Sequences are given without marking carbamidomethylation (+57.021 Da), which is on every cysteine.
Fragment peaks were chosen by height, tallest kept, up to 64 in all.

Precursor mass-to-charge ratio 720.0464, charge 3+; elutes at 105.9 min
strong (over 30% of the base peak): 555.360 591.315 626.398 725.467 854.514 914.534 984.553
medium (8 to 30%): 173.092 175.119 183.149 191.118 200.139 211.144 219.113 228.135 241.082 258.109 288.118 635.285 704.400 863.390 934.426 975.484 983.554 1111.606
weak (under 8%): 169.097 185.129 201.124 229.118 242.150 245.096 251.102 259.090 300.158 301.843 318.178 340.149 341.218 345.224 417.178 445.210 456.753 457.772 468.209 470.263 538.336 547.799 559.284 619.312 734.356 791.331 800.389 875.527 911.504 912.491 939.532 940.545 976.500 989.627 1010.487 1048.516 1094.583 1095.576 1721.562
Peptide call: FAVEGMVEALQEEVAPLGIR
ID confidence: 99%
Modifications: none
Calculated mass: 2157.1140 Da
Cleavages seen: 14 of 19
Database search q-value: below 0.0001
Species: Sordaria macrospora
Precursor neutral mass: 2157.117 Da
Residues whose order the peaks leave open: F1-A2, E4-M6, P16-L17, G18-I19
Fragment ions: {"y1": 175.119, "y3": 345.224, "y5": 555.360, "y6": 626.398, "y7": 725.467, "y8": 854.514, "y9": 983.554, "y10": 1111.606, "b2": 219.113, "b3": 318.178, "b6": 635.285, "b7": 734.356, "b8": 863.390, "b9": 934.426, "y5-NH3": 538.336, "y10-NH3": 1094.583, "y10-NH3(2+)": 547.799, "a2": 191.118, "AP internal": 169.097, "PL-CO internal": 183.149, "AL internal": 185.129, "VE-CO internal": 201.124, "PL internal": 211.144, "VE internal": 229.118, "EE-H2O internal": 241.082, "LQ internal": 242.150, "QE internal": 258.109, "EE internal": 259.090, "AVE internal": 300.158, "VEGM internal": 417.178}

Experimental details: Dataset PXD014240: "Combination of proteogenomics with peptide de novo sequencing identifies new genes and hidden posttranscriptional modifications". Organism of origin: Sordaria macrospora. The sample: strain: R19027 (wild type); genotype: wild type; genome: PRJNA391581; material: mycelium; time: 7 days; medium: BMM liquid medium; method: trypsin digestion, pH 8. Enzyme used for proteolysis: trypsin.